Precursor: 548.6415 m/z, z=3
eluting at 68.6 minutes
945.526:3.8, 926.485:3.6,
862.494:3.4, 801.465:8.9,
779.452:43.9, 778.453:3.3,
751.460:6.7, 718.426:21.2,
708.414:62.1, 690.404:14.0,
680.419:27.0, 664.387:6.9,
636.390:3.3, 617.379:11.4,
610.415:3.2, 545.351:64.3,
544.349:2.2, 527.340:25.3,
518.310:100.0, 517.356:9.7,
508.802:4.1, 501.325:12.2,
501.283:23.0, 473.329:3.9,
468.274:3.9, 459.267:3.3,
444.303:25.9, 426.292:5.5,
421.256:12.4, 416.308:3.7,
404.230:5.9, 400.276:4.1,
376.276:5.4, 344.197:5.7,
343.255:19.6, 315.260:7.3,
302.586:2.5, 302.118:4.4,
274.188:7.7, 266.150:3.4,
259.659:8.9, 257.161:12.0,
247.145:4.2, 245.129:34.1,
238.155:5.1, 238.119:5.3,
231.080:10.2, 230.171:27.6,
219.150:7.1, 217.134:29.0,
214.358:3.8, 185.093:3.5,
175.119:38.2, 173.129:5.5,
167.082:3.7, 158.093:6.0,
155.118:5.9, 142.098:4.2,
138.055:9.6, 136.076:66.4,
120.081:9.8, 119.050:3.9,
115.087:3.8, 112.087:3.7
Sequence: (tmt)-LTTYAM(ox)TVPFVR, probability 0.99
Modifications: a TMT 6/10/11-plex tag on the N-terminus and oxidation on M6
Elemental formula: C73[13C]4H123N16[15N]O20S
Error: +4.3 ppm
Species: Mus musculus
Observed mass: 1642.903 Da
Assignments: 175.119 -> y1 | 274.188 -> y2 | 421.256 -> y3 | 518.310 -> y4 | 259.659 -> y4²⁺ | 617.379 -> y5 | 718.426 -> y6 | 343.255 -> b1 | 444.303 -> b2 | 545.351 -> b3 | 708.414 -> b4 | 779.452 -> b5 | 926.485 -> b6 | 158.093 -> y1-NH3 | 257.161 -> y2-NH3 | 404.230 -> y3-NH3 | 501.283 -> y4-NH3 | 801.465 -> y7-CH4SO | 426.292 -> b2-H2O | 527.340 -> b3-H2O | 690.404 -> b4-H2O | 862.494 -> b6-CH4SO | 315.260 -> a1 | 416.308 -> a2 | 517.356 -> a3 | 680.419 -> a4 | 751.460 -> a5 | 217.134 -> int. PF-CO | 219.150 -> int. FV-CO | 245.129 -> int. PF | 247.145 -> int. FV | 344.197 -> int. VPF | 112.087 -> immonium R-NH3 | 120.081 -> immonium F | 136.076 -> immonium Y | 230.171 -> whole tag

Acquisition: The material is from Mus musculus. Sample conditions: material: skeletal muscle. Digested with trypsin. Data were collected on Q Exactive HF.